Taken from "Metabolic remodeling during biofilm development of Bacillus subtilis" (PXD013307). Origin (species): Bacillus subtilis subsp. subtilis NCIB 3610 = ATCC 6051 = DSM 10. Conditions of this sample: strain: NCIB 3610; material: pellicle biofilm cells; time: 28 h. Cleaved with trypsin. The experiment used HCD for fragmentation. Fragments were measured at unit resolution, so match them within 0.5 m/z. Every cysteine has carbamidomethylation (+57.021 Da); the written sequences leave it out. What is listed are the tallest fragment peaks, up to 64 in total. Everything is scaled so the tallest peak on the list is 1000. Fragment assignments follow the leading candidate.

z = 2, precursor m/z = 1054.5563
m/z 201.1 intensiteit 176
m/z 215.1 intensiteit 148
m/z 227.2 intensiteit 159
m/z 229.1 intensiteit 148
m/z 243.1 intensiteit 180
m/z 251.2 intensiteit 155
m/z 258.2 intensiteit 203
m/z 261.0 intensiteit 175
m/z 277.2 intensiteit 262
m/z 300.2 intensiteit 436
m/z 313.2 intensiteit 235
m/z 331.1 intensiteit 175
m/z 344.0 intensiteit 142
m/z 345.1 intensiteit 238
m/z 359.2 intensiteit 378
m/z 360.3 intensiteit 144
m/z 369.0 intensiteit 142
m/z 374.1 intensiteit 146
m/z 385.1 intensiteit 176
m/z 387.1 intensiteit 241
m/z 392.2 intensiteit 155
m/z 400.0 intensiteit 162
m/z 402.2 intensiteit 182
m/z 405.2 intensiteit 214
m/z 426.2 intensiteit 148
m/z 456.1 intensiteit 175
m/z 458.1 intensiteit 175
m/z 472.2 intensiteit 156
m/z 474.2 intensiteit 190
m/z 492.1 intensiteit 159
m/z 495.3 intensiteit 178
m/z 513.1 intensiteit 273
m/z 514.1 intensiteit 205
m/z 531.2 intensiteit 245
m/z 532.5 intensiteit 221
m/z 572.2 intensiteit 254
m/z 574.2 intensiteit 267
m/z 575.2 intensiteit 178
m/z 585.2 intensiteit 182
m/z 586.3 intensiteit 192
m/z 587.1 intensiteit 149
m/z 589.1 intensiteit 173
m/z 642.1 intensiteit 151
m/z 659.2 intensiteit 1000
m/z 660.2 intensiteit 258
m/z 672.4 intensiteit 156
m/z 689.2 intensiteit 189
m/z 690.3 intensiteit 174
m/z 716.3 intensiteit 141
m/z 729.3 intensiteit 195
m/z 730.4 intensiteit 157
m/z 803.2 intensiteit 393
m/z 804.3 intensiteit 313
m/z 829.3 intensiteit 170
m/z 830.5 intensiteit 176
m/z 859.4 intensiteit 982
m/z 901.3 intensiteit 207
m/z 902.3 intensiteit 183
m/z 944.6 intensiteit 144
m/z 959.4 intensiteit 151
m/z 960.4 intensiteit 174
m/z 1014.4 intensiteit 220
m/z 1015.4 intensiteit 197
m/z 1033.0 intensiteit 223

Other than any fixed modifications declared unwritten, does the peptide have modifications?
None to report.

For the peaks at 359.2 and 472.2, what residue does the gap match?
The spacing comes out at 113.0. That corresponds to leucine or isoleucine (L/I), residue mass 113.1.

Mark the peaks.
  229.1 y2-NH3
  300.2 b3
  359.2 y3
  387.1 b4
  426.2 b5-H2O
  472.2 y4
  513.1 b6-H2O
  531.2 b6
  585.2 y5
  659.2 y12(2+)
  672.4 y6
  729.3 y7
  830.5 y8
  944.6 y9

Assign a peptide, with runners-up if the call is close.
- SVLSGSMEPEFNTGSLILVK, 99%

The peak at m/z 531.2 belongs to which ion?
The peak at m/z 531.2 belongs to b6, i.e. the first 6 residues (SVLSGS), charge 1+.